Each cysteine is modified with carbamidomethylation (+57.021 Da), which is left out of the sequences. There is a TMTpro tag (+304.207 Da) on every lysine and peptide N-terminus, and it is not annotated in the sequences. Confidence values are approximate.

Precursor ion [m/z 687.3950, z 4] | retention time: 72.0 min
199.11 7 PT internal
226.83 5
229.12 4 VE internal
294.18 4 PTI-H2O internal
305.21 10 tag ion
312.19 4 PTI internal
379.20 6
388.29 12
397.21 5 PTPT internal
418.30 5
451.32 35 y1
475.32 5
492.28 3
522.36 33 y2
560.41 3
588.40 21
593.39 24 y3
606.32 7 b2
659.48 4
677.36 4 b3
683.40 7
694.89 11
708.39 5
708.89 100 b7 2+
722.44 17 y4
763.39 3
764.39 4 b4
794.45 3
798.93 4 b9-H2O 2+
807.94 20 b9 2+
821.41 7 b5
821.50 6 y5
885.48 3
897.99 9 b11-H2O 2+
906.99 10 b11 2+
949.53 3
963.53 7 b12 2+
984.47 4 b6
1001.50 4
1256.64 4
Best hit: WDASGYKPTPTIVEAAK
Conf.: secure
Mods: only the fixed ones
Chemical formula: C108[13C]21H203N23[15N]6O35
Calculated mass: 2745.5523 Da
Matched intensity: 76%
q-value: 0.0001
Protein's organism: Bdellovibrio bacteriovorus

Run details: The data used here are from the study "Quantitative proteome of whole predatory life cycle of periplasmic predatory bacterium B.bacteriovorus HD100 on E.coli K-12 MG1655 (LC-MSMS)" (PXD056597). This one is from Bdellovibrio bacteriovorus HD100. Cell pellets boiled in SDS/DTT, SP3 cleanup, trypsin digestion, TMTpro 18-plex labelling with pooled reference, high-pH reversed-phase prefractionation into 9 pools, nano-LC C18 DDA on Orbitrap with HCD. Conditions of this sample: strain: HD100 and K-12 MG1655; material: cell pellet; genotype: wild type; medium: Ca/HEPES buffer. Digestion enzyme: trypsin. The instrument was Orbitrap Fusion Lumos.